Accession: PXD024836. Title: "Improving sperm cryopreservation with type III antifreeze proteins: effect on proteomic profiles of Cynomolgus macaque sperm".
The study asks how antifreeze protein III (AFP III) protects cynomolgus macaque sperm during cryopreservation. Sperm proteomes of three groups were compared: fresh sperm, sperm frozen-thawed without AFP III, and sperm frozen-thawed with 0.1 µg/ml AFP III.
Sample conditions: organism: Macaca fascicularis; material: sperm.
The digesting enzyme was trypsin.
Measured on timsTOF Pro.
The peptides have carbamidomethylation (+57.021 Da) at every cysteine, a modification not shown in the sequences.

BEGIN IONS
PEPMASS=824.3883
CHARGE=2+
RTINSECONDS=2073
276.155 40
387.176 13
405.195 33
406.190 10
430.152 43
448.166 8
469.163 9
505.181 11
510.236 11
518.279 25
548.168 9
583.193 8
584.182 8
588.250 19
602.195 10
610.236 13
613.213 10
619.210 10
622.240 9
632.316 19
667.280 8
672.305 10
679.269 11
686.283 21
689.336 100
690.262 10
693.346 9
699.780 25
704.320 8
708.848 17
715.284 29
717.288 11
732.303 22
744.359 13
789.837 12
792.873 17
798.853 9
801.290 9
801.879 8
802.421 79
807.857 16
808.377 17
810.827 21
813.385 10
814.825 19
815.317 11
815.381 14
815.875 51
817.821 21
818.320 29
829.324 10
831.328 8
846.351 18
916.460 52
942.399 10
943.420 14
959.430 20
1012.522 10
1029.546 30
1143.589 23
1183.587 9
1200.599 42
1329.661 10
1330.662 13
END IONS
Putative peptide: GSSSEGNLNLGNLEEK
Assignment confidence: 0.99
Modified residues: none; Molecular formula: C66H110N20O29; Theoretical neutral mass: 1646.7748 Da; Intensity explained: 63%; Cleavages seen: 12 of 15; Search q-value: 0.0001; Stretches of unproven order: G1-S3, E15-K16
Marked peaks:
ion	m/z
y2	276.16
y3-H2O	387.18
y3	405.20
b5-H2O	430.15
b5	448.17
b6	505.18
y4	518.28
b7-NH3	602.20
y5	632.32
y6-NH3	672.31
y6	689.34
y13 2+	708.85
b8-NH3	715.28
b8	732.30
y7	802.42
p-H2O 2+	815.38
p-NH3 2+	815.88
b9-NH3	829.32
b9	846.35
y8	916.46
b10-NH3	942.40
b10	959.43
y9-NH3	1012.52
y9	1029.55
y10	1143.59
y11-NH3	1183.59
y11	1200.60
y12	1329.66
y12 iso1	1330.66